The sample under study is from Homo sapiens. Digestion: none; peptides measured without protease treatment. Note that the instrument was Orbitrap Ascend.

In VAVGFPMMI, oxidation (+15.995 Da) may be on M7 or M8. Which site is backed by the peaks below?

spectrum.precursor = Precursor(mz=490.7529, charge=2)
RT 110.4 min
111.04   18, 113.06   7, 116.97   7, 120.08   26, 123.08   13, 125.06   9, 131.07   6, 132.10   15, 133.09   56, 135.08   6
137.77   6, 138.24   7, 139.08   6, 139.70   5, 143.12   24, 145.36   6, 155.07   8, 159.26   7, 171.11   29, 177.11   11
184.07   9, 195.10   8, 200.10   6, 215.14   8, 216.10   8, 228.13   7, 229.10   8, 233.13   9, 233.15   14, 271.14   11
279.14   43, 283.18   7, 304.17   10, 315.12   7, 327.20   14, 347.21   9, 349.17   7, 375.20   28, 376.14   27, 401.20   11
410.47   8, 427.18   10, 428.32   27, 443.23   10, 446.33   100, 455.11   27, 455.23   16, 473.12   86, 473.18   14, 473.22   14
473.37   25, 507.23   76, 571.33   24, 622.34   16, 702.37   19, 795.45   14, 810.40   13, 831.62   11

The evidence from y2 at 279.14 and b7 at 702.37 fits M8 and not M7. Assigned site M8: VAVGFPMM[Oxidation]I.

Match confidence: 98%
Fragment ions: 120.08 F immonium, 132.10 y1, 143.12 a2, 171.11 b2, 215.14 y2-CH4SO, 228.13 internal AVG, 279.14 y2, 304.17 internal VGF, 327.20 b4, 375.20 internal AVGF, 376.14 internal PMM[Oxidation], 443.23 y4-CH4SO, 507.23 y4, 571.33 b6, 702.37 b7, 810.40 y7